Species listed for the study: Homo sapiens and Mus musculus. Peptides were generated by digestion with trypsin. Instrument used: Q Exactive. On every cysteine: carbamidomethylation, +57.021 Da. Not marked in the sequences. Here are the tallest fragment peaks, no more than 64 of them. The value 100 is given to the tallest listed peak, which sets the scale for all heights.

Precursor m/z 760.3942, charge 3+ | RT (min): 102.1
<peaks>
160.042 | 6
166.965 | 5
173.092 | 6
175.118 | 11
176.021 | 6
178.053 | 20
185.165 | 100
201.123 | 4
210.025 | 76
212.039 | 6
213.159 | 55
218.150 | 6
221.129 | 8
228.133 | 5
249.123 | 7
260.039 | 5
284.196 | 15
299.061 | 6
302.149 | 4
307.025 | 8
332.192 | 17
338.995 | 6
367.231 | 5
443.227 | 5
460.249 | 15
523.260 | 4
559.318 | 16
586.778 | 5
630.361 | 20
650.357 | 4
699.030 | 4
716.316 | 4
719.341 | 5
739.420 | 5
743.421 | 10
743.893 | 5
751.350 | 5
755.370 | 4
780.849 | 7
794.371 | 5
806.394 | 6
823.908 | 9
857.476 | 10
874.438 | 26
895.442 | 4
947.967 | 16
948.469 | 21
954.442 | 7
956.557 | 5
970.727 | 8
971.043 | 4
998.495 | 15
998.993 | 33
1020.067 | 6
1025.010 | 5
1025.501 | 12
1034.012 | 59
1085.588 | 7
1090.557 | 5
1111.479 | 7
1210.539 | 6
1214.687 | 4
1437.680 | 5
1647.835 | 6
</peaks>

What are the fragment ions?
{"y2": 218.15, "y3": 332.19, "y4": 460.25, "y5": 559.32, "y6": 630.36, "y8": 857.48, "y9": 956.56, "y10": 1085.59, "y14(2+)": 743.89, "y15(2+)": 823.91, "y16(2+)": 874.44, "y17(2+)": 947.97, "y18(2+)": 998.50, "y19(2+)": 1034.01, "y20(2+)": 1090.56, "b2": 213.16, "b3": 284.20, "y2-17": 201.12, "y4-17": 443.23, "y19-18(2+)": 1025.01, "y19-17(2+)": 1025.50, "b4-18": 367.23, "a2": 185.17, "internal-AT": 173.09, "internal-TF-28": 221.13, "internal-NL": 228.13, "internal-TF": 249.12, "y17(2+) iso1": 948.47, "y18(2+) iso1": 998.99}

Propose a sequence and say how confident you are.
1) VIATFTCSGEKEVNLAVQNAK (confident, 99%)

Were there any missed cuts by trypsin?
Cleavage was missed after K11, for a total of 1.